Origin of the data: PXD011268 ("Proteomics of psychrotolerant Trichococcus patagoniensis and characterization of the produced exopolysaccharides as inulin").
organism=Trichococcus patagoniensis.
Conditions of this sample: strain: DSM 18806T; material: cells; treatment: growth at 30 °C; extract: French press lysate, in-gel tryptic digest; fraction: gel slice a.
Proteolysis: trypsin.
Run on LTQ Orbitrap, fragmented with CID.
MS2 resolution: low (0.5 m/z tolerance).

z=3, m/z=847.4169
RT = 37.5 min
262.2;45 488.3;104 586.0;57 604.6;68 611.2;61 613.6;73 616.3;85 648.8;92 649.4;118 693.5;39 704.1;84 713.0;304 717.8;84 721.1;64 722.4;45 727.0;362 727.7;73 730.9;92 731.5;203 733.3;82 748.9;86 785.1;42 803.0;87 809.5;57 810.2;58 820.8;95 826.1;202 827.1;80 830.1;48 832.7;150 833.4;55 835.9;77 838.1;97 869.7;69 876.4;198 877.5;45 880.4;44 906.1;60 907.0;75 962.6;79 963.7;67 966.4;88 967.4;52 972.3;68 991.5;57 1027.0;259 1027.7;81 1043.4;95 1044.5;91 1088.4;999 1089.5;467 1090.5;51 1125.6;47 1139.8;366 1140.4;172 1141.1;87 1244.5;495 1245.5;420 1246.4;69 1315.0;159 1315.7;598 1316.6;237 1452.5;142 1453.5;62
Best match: YADRLLAYYDAHPDFIQPESR
Match confidence: 99%
PTMs: none; Elemental formula: C116H166N30O35; Precursor error: +6.2 ppm; From protein: Methionine--tRNA ligase (metG, A0A2T5IPC9)
Interpreted peaks:
262.2;45[y2] 488.3;104[y4] 586.0;57[?] 604.6;68[?] 611.2;61[?] 613.6;73[?] 616.3;85[y5] 648.8;92[y11^2+] 649.4;118[?] 693.5;39[?] 704.1;84[?] 713.0;304[?] 717.8;84[b12-H2O^2+ or b18^3+] 721.1;64[?] 722.4;45[?] 727.0;362[b12^2+] 727.7;73[?] 730.9;92[?] 731.5;203[?] 733.3;82[?] 748.9;86[?] 785.1;42[?] 803.0;87[?] 809.5;57[?] 810.2;58[?] 820.8;95[?] 826.1;202[?] 827.1;80[?] 830.1;48[?] 832.7;150[b14^2+] 833.4;55[?] 835.9;77[?] 838.1;97[?] 869.7;69[y14^2+] 876.4;198[y7] 877.5;45[y7 13C] 880.4;44[?] 906.1;60[?] 907.0;75[?] 962.6;79[?] 963.7;67[?] 966.4;88[b8] 967.4;52[b8 13C] 972.3;68[?] 991.5;57[y8] 1027.0;259[b17^2+] 1027.7;81[?] 1043.4;95[?] 1044.5;91[?] 1088.4;999[y9] 1089.5;467[y9 13C] 1090.5;51[?] 1125.6;47[?] 1139.8;366[b19^2+] 1140.4;172[?] 1141.1;87[?] 1244.5;495[b10] 1245.5;420[b10 13C] 1246.4;69[?] 1315.0;159[?] 1315.7;598[b11] 1316.6;237[b11 13C] 1452.5;142[b12] 1453.5;62[b12 13C]